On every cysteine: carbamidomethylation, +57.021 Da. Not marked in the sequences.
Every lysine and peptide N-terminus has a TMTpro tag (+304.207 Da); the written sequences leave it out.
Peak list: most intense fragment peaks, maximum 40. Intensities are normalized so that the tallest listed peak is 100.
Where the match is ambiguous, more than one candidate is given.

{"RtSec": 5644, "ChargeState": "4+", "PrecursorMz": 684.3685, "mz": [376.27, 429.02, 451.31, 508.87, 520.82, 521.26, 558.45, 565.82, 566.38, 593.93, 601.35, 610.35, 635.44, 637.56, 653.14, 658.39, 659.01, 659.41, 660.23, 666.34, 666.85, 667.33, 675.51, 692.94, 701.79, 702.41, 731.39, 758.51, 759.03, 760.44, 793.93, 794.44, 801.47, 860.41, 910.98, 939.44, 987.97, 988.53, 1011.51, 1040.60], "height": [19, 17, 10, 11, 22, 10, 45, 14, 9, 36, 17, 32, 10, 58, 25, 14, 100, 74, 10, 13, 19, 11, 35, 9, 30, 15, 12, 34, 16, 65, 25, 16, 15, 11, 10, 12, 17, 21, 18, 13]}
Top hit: APGETPGSFALESAVDELAHK [very high, 99%]
Modifications: only the fixed ones; Elemental formula: C109[13C]14H194N26[15N]4O39; Calculated mass: 2733.4471 Da; Mass error: -0.8 ppm; Share of listed intensity explained: 70%; Source protein: Periplasmic aromatic aldehyde oxidoreductase, molybdenum binding subunit YagR (KY5_0465c, A0A291Q1S9); Observed mass: 2733.445 Da
Explained peaks:
m/z 376.27: b1
m/z 451.31: y1
m/z 508.87: y6++
m/z 558.45: y7++
m/z 593.93: y8++
m/z 601.35: b10-H2O++
m/z 610.35: b10++
m/z 637.56: y9++
m/z 659.01: y16+++
m/z 659.41: y3 or b4
m/z 666.85: b11++
m/z 692.94: y17+++ or y10-H2O++
m/z 701.79: y10++
m/z 731.39: b12++
m/z 758.51: y11++
m/z 760.44: b5
m/z 793.93: y12++
m/z 801.47: b14-H2O++
m/z 860.41: b15++
m/z 910.98: y14++
m/z 939.44: y15++
m/z 987.97: y16++

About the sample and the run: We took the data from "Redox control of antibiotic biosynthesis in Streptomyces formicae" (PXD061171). Organism of origin: Streptomyces formicae. Sample conditions: material: whole-cell biomass; medium: SFM agar; time: 5 days growth. Peptides were produced with trypsin as the protease. MS instrument: Orbitrap Eclipse | fragmentation: CID. Fragments were measured at unit resolution, so match them within 0.5 m/z.